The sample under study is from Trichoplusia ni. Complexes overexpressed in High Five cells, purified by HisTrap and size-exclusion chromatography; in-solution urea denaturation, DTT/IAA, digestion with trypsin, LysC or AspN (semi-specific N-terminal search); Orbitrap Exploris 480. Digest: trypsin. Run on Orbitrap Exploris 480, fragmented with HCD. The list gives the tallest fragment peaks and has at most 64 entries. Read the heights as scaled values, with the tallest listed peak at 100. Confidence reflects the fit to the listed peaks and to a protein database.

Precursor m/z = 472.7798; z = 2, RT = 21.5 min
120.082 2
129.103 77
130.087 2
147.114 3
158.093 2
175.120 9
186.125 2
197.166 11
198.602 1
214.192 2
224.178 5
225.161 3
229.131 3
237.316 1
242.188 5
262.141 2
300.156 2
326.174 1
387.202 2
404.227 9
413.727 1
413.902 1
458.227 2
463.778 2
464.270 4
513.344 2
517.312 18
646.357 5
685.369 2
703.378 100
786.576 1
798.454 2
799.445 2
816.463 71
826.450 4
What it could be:
#1 KLGEISAAR	99%
PTMs: none
Formula: C40H73N13O13
Calculated monoisotopic mass: 943.5451 Da
Matched intensity: 68%
Bonds covered: 6 of 8
Taxon: Trichoplusia ni
Observed mass: 943.545 Da
Order not shown by the fragments: S6-A8
What each peak is: 175.120 y_1, 404.227 y_4, 517.312 y_5, 646.357 y_6, 703.378 y_7, 816.463 y_8, 242.188 b_2, 158.093 y_1-NH3, 229.131 y_2-NH3, 387.202 y_4-NH3, 685.369 y_7-H2O, 798.454 y_8-H2O, 224.178 b_2-H2O, 225.161 b_2-NH3, 214.192 a_2, 463.778 precursor-H2O²⁺, 464.270 precursor-NH3²⁺, 300.156 internal LGE